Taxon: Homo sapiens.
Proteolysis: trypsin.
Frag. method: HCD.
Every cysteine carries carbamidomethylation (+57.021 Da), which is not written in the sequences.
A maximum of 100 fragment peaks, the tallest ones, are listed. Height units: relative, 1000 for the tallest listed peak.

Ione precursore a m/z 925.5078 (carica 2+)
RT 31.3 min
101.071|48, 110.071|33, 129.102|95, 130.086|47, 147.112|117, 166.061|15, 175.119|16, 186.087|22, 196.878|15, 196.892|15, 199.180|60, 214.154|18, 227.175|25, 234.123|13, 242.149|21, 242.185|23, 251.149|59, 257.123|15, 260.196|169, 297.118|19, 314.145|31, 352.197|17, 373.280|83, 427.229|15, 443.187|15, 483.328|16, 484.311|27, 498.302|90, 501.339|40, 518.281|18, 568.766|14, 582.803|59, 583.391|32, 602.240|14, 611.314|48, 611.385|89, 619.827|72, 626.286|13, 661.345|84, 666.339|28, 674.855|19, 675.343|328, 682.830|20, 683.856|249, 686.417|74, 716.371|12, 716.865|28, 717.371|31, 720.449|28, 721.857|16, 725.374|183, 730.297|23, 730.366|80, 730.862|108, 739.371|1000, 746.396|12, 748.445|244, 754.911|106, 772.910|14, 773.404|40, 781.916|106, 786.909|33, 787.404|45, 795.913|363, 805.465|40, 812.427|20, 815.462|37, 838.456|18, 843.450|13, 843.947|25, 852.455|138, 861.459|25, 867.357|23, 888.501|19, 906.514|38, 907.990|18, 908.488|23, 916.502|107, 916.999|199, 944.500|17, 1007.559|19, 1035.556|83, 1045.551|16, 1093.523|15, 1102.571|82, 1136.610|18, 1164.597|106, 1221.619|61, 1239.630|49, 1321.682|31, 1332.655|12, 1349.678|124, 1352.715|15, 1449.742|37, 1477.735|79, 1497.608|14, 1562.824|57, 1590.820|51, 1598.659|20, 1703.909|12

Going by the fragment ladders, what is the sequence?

For the precursor at m/z 925.5078 in charge state 2+, the neutral mass is 1849.001 Da.

y fragments, read from the C-terminus, starting with one water and one proton (19.018):
y1 147.112: +128.094 = K
y2 260.196: +113.084 = L/I
y3 373.280: +113.084 = L/I
y4 501.339: +128.059 = Q
y6 686.417: +185.078 = possibly A + N, or G + Q
y7 815.462: +129.045 = E
y8 944.500: +129.038 = E
y9 1045.551: +101.051 = T
y10 1102.571: +57.020 = G
y11 1239.630: +137.059 = H
y12 1352.715: +113.085 = L/I
Remainder from the last y ion to MH+: 497.29 = a gap of unknown composition

b ladder (N-terminus first), start = proton (1.007):
b2 227.175: +226.168 = tentatively L/I + L/I
b4 498.302: +271.127 = possibly D + R
b5 611.385: +113.083 = L/I
b6 748.445: +137.060 = H
b7 805.465: +57.020 = G
b8 906.514: +101.049 = T
b9 1035.556: +129.042 = E
b10 1164.597: +129.041 = E
b11 1221.619: +57.022 = G
b12 1349.678: +128.059 = Q
b13 1477.735: +128.057 = Q
b14 1590.820: +113.085 = L/I
b15 1703.909: +113.089 = L/I
Step from the final b ion to the whole peptide (MH+ - H2O): 128.09 = K

Together the steps give (226.168 Da)(271.127 Da)LHGTEEGQQLLK, with each open stretch written as its mass. I and L are not distinguished.

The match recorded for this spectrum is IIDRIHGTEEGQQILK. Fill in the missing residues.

- II: calculated 226.168, observed 226.168
- DR: calculated 271.128, observed 271.127
The whole peptide comes to 1849.006 Da, against 1849.001 measured.

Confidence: 99%
Fragment assignments: 101.071 = imm Q | 110.071 = imm H | 129.102 = y1-H2O | 130.086 = y1-NH3 | 147.112 = y1 | 186.087 = internal GQ | 199.180 = a2 | 214.154 = internal QI-CO | 227.175 = b2 | 242.149 = internal QI | 242.185 = y2-H2O | 251.149 = internal IH | 257.123 = internal QQ | 260.196 = y2 | 314.145 = internal GQQ | 373.280 = y3 | 427.229 = internal GQQI | 443.187 = internal EGQQ | 483.328 = y4-H2O | 484.311 = y4-NH3 | 498.302 = b4 | 501.339 = y4 | 518.281 = b9^2 | 582.803 = b10^2 | 583.391 = a5 | 611.314 = b11^2 | 611.385 = b5 | 666.339 = b12-H2O^2 | 675.343 = b12^2 | 686.417 = y6 | 720.449 = a6 | 730.366 = b13-H2O^2 | 730.862 = b13-NH3^2 | 739.371 = b13^2 | 746.396 = y13-NH3^2 | 748.445 = b6 | 754.911 = y13^2 | 786.909 = b14-H2O^2 | 787.404 = b14-NH3^2 | 795.913 = b14^2 | 805.465 = b7 | 812.427 = y14^2 | 815.462 = y7 | 843.450 = b15-H2O^2 | 843.947 = b15-NH3^2 | 852.455 = b15^2 | 888.501 = b8-H2O | 906.514 = b8 | 916.502 = parent-H2O^2 | 916.999 = parent-NH3^2 | 944.500 = y8 | 1007.559 = a9 | 1035.556 = b9 | 1045.551 = y9 | 1102.571 = y10 | 1136.610 = a10 | 1164.597 = b10 | 1221.619 = b11 | 1239.630 = y11 | 1321.682 = a12 | 1332.655 = b12-NH3 | 1349.678 = b12 | 1352.715 = y12 | 1449.742 = a13 | 1477.735 = b13 | 1562.824 = a14 | 1590.820 = b14 | 1703.909 = b15